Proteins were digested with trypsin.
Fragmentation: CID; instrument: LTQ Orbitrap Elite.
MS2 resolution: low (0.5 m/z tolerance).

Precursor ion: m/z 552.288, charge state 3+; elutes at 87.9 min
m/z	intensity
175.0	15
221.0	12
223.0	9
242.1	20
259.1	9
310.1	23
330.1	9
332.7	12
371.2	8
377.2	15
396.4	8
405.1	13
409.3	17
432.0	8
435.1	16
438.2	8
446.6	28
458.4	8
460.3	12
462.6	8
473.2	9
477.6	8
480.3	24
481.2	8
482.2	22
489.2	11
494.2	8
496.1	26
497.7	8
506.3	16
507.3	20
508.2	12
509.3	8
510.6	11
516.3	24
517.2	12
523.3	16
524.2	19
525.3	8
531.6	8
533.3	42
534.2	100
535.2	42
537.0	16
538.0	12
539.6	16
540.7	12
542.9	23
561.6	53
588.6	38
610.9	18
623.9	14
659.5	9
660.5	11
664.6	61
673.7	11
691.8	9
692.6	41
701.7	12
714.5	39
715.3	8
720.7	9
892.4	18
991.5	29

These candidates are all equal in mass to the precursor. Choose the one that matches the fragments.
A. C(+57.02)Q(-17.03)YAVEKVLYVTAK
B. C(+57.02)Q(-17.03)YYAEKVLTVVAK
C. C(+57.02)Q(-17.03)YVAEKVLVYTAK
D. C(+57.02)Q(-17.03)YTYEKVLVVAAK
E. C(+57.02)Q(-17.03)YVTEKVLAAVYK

Answer: E
Counting the matched b and y ions gives 8 for A, 6 for B, 10 for C, 3 for D and 18 for E.

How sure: 90%
Peak labels: [(310.1, "y2"), (409.3, "y3"), (480.3, "y4"), (332.7, "y6++"), (561.6, "y10++"), (610.9, "y11++"), (692.6, "y12++"), (435.1, "b3"), (534.2, "b4"), (892.4, "b7"), (991.5, "b8"), (588.6, "b10++"), (623.9, "b11++"), (673.7, "b12++"), (533.3, "y5-H2O"), (446.6, "b7++ or y8++"), (664.6, "y6 or b12-H2O++"), (481.2, "y4 isotope"), (535.2, "b4 isotope")]